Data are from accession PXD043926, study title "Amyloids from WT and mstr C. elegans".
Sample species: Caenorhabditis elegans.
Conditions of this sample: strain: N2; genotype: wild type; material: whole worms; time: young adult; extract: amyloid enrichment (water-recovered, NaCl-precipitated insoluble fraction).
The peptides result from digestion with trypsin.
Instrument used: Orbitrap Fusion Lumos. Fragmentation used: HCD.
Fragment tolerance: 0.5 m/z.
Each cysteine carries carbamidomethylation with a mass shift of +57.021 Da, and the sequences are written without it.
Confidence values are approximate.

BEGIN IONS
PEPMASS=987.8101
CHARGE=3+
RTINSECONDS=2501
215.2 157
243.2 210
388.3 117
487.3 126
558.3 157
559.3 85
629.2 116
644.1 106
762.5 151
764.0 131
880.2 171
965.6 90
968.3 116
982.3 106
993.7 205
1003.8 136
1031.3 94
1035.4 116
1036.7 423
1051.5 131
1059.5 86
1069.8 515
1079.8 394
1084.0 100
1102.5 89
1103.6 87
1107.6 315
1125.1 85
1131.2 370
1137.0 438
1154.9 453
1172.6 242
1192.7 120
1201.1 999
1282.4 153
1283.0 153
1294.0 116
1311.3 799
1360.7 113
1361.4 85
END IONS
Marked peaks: y7 = 968.3, y13++ = 880.2, y15++ = 993.7, y16++ = 1051.5, y17++ = 1079.8, y18++ = 1137.0, y21++ = 1282.4, b2 = 243.2, a2 = 215.2
Match: ELVGYGANGDNIYQDRLDYWYPAIR - probable
Molecular formula: C135H193N35O41
Precursor mass error: -0.3 ppm
Matched intensity: 23%
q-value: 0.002
Protein: Cytochrome c oxidase subunit 4 (cox-4, Q9U329)
Position in protein: 34-58
Species: Caenorhabditis elegans